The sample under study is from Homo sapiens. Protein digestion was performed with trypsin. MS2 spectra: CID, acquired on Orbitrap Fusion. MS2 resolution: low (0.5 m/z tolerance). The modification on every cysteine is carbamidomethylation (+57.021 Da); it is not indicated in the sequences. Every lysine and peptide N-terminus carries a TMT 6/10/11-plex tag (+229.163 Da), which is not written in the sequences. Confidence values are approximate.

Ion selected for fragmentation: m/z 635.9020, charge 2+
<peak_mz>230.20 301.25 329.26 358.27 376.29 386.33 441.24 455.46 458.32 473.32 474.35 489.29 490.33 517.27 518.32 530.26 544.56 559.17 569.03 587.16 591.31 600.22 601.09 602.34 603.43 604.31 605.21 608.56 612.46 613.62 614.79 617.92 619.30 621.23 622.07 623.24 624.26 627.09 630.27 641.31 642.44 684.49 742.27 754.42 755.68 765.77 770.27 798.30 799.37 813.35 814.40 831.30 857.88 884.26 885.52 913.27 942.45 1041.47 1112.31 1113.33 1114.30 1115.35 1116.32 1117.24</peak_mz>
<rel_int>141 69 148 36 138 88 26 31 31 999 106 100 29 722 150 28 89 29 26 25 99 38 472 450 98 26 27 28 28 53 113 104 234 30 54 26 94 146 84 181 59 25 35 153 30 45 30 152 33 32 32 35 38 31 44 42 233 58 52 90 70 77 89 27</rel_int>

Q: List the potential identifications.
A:
  VGMIPAPK 99%

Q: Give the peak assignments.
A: y2 (473.32) | b3 (517.27) | y7 (942.45) | y4 (641.31) | y5 (754.42) | b6 (798.30) | b3 isotope (518.32) | b1 (329.26) | precursor-H2O++ (627.09) | y1 (376.29) | y2 isotope (474.35) | a3 (489.29) | y3 (544.56) | b2 (386.33) | b4 (630.27) | a1 (301.25) | y4 isotope (642.44) | y6 (885.52) | b6 isotope (799.37) | b4-H2O (612.46)

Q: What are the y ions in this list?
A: y1, y2, y3, y4, y5, y6 and y7.